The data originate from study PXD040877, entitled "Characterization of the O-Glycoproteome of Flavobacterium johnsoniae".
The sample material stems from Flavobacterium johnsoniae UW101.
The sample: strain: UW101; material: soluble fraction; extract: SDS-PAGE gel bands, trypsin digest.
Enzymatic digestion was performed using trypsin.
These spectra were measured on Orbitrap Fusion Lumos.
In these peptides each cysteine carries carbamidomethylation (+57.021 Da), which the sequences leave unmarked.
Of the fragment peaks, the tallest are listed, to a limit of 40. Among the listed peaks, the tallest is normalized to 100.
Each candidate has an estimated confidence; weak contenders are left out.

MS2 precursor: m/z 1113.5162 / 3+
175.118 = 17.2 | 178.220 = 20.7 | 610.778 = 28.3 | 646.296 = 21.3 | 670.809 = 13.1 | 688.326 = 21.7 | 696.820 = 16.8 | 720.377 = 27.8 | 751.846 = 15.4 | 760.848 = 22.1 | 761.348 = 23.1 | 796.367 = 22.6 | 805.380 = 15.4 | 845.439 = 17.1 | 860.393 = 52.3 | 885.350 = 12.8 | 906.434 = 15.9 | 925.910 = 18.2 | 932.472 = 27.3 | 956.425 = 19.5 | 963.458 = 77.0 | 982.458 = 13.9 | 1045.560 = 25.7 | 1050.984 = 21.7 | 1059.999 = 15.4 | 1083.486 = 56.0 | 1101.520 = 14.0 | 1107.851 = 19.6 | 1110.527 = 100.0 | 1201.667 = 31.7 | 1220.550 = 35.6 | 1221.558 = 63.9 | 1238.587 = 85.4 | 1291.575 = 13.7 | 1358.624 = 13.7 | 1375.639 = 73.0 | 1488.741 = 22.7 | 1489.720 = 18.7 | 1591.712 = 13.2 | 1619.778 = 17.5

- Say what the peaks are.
  y(1) +R (175.118), y(6) (720.377), y(8) +GE (906.434), y(9) +G (963.458), y(10) +F (1110.527), y(11) +Q (1238.587), y(12) +H (1375.639), y(12)^2+ (688.326), y(13) +L (1488.741), y(14) +M (1619.778), y(19)^2+ (1059.999), b(7) (885.350), b(9) +VV (1083.486), b(10) +H (1220.550), b(10)^2+ (610.778), b(11) +A (1291.575), b(11)^2+ (646.296), b(12)^2+ +T (696.820), b(13)^2+ +Q (760.848), b(14) +A (1591.712), b(14)^2+ (796.367), b(15)^2+ +Q (860.393), b(16)^2+ +M (925.910), b(17)^2+ +L (982.458), b(18)^2+ +H (1050.984), y(11)-NH3 (1221.558), y(12)-NH3 (1358.624), b(13)-H2O^2+ (751.846), p-NH3^3+ (1107.851), b(13)^2+ 13C (761.348)

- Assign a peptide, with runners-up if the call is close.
  1. GYMDFRDVVHATQAQMLHQFGGENVFQGR, very strong, 99%

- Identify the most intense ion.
  The m/z 1110.527 peak is y(10), meaning the last 10 residues (FGGENVFQGR), charge 1+.